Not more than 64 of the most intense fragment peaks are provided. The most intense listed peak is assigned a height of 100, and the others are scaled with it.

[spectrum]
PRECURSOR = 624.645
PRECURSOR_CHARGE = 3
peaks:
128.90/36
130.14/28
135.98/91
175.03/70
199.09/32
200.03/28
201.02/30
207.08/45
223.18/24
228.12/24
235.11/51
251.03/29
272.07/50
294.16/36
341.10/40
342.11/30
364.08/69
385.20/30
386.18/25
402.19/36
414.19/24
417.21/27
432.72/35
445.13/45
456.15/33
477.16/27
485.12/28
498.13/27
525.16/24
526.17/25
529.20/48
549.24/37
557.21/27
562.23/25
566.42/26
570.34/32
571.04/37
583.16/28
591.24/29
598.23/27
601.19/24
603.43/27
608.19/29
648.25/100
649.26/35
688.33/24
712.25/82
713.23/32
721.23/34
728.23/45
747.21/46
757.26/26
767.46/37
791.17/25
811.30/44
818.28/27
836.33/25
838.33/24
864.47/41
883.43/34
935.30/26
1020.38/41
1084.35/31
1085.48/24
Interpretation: YAEIPTISDAVYM(ox)QVR 0.99
Mods: oxidation on M13 | Formula: C83H130N20O27S | Calculated monoisotopic mass: 1870.9135 Da | Matched intensity: 28% | Cleavages seen: 9 of 15
Peaks accounted for: 175.03 -> y1, 402.19 -> y3, 549.24 -> y4, 712.25 -> y5, 811.30 -> y6, 1084.35 -> y9, 235.11 -> b2, 364.08 -> b3, 477.16 -> b4, 207.08 -> a2, 135.98 -> imm Y, 713.23 -> y5 13C, 1085.48 -> y9 13C

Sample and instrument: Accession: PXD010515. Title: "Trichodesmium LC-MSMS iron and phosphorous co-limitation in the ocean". The material is from Trichodesmium erythraeum IMS101. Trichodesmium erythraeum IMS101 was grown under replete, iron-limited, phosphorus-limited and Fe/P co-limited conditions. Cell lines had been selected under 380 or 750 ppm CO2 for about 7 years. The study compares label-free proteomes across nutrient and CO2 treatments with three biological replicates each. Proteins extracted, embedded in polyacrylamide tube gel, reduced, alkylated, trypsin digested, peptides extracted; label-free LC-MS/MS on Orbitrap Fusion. Sample details: strain: IMS101. The protein sample was treated with trypsin for digestion. The data come from Orbitrap Fusion. Expect fragment mass errors of up to 0.5 m/z.